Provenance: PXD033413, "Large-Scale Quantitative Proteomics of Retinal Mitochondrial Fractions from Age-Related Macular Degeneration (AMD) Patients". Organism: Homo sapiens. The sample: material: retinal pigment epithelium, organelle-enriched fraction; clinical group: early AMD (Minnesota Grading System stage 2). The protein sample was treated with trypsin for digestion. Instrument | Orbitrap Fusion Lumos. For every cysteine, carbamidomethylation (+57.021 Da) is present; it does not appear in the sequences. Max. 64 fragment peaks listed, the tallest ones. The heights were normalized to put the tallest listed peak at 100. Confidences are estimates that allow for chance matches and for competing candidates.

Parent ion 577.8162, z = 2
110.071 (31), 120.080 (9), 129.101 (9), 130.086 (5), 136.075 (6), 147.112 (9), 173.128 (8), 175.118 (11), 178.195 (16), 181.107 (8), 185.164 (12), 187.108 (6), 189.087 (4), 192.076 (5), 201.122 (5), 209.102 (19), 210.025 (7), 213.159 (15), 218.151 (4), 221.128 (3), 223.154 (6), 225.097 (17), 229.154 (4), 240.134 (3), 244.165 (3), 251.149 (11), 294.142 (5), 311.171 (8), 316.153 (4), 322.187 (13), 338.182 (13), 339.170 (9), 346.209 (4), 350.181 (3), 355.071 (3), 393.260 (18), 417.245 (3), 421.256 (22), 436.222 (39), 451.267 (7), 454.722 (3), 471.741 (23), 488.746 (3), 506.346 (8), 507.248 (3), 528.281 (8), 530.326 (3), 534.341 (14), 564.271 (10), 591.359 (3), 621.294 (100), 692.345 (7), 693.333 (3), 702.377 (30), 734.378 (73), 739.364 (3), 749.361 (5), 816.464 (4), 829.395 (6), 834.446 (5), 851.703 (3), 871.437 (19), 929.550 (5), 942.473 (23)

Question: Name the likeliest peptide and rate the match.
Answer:
* VLAHLGGGSTSR, very high

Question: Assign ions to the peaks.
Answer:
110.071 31 Imm-H
120.080 9 unassigned
129.101 9 unassigned
130.086 5 unassigned
136.075 6 unassigned
147.112 9 unassigned
173.128 8 unassigned
175.118 11 y1
178.195 16 unassigned
181.107 8 internal AH-CO
185.164 12 a2
187.108 6 unassigned
189.087 4 internal ST
192.076 5 unassigned
201.122 5 unassigned
209.102 19 internal AH
210.025 7 unassigned
213.159 15 b2
218.151 4 unassigned
221.128 3 unassigned
223.154 6 internal HL-CO
225.097 17 unassigned
229.154 4 unassigned
240.134 3 unassigned
244.165 3 unassigned
251.149 11 internal HL
294.142 5 unassigned
311.171 8 unassigned
316.153 4 unassigned
322.187 13 internal LAH
338.182 13 unassigned
339.170 9 unassigned
346.209 4 unassigned
350.181 3 unassigned
355.071 3 unassigned
393.260 18 a4
417.245 3 unassigned
421.256 22 b4
436.222 39 y9 2+
451.267 7 unassigned
454.722 3 unassigned
471.741 23 y10 2+
488.746 3 unassigned
506.346 8 a5
507.248 3 y5
528.281 8 y11 2+
530.326 3 unassigned
534.341 14 b5
564.271 10 y6
591.359 3 b6
621.294 100 y7
692.345 7 unassigned
693.333 3 unassigned
702.377 30 unassigned
734.378 73 y8
739.364 3 unassigned
749.361 5 unassigned
816.464 4 unassigned
829.395 6 unassigned
834.446 5 unassigned
851.703 3 unassigned
871.437 19 y9
929.550 5 unassigned
942.473 23 y10

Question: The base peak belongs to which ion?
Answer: The peak at m/z 621.294 is assigned to y7, which represents the last 7 residues (GGGSTSR), charge 1+.